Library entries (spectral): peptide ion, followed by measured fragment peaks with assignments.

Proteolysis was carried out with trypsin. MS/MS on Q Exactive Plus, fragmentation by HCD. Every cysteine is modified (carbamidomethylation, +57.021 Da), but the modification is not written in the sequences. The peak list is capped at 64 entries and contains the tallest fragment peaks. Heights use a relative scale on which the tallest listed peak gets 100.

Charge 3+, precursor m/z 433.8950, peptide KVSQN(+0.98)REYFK
97.667 4
98.984 12
101.071 9 Imm-Q
101.107 5 a1
102.055 13 Imm-E
110.071 47
112.087 6 Imm-R-NH3
115.086 6
120.081 26 Imm-F
129.092 4
129.102 100 y1-H2O
130.086 42 y1-NH3
136.076 47 Imm-Y
143.118 8
147.113 52 y1
156.077 7
157.133 5
159.076 5
159.113 7
167.092 5
169.133 5
173.128 7
175.119 16
181.060 4
183.149 12
187.107 6
197.103 5
197.128 6
199.071 4
201.123 5
208.071 5
210.949 4
218.149 19
225.098 23
227.066 6
258.145 7
260.197 4
276.156 6
294.181 4 y2
331.233 7
357.186 5
363.021 7
382.228 4
414.194 4
425.746 6
428.223 8 precursor-NH3 3+
429.211 6 y6 2+
472.276 6
504.249 5
518.303 6
536.755 18 y8 2+
543.358 10
558.296 8 b5
586.284 11 y4
617.369 5
626.392 6
644.408 25
684.296 4
690.317 11
704.404 4
827.381 4
857.407 8 y6
878.385 4
1072.488 4 y8
ID confidence: 0.95

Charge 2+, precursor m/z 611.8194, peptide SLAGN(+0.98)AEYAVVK
86.097 80 Imm-L/I
87.055 7
97.662 4
101.071 7 int. AG-CO
102.055 9 Imm-E
110.071 13
112.087 4
115.086 5
120.080 20
129.066 6 int. AG
129.102 36 y1-H2O
130.086 15 y1-NH3
136.075 32 Imm-Y
143.117 6 int. AV-CO
147.112 25 y1
157.133 8 int. LA-CO
159.076 6
169.132 4
171.112 5 int. AV
171.148 8 int. VV-CO
173.091 4 int. AE-CO
173.128 100 a2
175.119 8
183.112 3 b2-H2O
185.128 6 int. LA
185.164 5
187.107 4
187.143 5
197.129 4
199.143 3 int. VV
199.180 6
201.086 4 int. AE
201.123 52 b2
215.138 7
233.129 5
235.104 4
243.133 3
244.092 6 int. AGN(+0.98)
246.180 6 y2
249.159 4
258.143 4
272.160 3 b3
345.249 5 y3
364.148 3 int. AEY
416.284 6 y4
436.230 9
485.283 5
513.277 14
579.353 6 y5
584.349 30
589.816 6
602.805 3
603.309 5 precursor-NH3 2+
607.232 6
678.268 7
708.394 5 y6
721.367 4
777.329 4
779.428 8 y7
786.409 6
894.456 5 y8
951.470 14 y9
1022.512 18 y10
1024.498 6
ID confidence: 0.99

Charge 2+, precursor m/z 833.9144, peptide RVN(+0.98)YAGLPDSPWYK
120.080 31
129.102 100 y1-H2O
130.086 30 y1-NH3
136.075 82 Imm-Y
143.117 9 int. GL-CO
147.076 8
147.112 57 y1
155.080 8
159.090 11 Imm-W
171.111 13 int. GL
173.091 11
173.127 12
175.118 13
185.091 9 int. SP
185.127 12
185.164 8
187.107 10
197.127 12
201.122 18
215.138 24
216.097 15
217.081 9
218.149 8
226.116 10
227.101 10
229.116 14
243.133 8
244.128 8
244.165 8
255.145 9
258.144 10
260.196 10
283.139 11
310.174 29 y2
354.175 13 b3-NH3
371.162 8
371.203 39 b3
380.191 8
394.178 8
496.259 10 y3
571.322 9
586.284 9 b11 2+
593.307 18 y4
680.338 25 y5
732.386 39
747.414 9 a7
766.403 10
775.406 26 b7
802.409 14
805.416 9
815.433 8
817.413 9
824.907 11 precursor-H2O 2+
825.410 14 precursor-NH3 2+
831.452 14
892.421 11 y7
987.487 52 b9
1037.558 11
1056.513 8 b10-H2O
1057.552 9
1058.577 16
1074.508 27 b10
1075.528 13
1357.642 14 b12
ID confidence: 0.98

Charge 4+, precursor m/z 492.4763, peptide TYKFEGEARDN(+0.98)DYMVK
136.075 100 Imm-Y
141.101 8
143.117 18
147.112 69 y1
159.075 8
159.112 9
169.096 7
171.112 9
173.127 20
175.118 10
185.163 10
186.123 22
187.106 8
193.096 22
201.122 14
213.158 7
219.111 12
233.163 6
234.143 16
237.121 42 a2
246.179 29 y2
247.143 8
249.121 6
249.158 6
260.196 7
292.164 14 int. YK
304.163 7
310.176 7
377.220 13 y3
439.233 7 int. YKF
467.222 6
478.785 6
479.279 10
519.263 6
522.255 11
527.327 6
540.283 24 b4
553.378 9
556.752 11 y9 2+
568.968 10
582.253 6
587.831 8
598.364 7
649.780 14 y11 2+
652.448 18
655.300 9 y5
660.321 7
705.295 7 b12-H2O 2+
708.333 6 b6-H2O
714.299 13 b12 2+
723.514 8
730.349 6
751.512 12
759.282 7
770.331 17 y6
787.836 28 y13 2+
805.336 10
838.550 7
871.432 6
920.376 10
1035.392 16
1053.396 6
1198.461 8
1329.500 10
ID confidence: 0.98